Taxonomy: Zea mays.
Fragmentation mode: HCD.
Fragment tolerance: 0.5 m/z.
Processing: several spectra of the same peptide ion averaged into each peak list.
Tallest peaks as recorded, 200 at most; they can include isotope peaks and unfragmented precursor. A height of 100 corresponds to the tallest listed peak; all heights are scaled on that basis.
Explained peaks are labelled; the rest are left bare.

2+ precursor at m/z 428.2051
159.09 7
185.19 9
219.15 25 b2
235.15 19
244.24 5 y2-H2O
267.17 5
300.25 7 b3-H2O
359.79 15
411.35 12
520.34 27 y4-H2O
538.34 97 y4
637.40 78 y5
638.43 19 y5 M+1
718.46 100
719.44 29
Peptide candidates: {"M[Oxidation]AVEFSR": 0.90}
Theoretical neutral mass: 854.3956 Da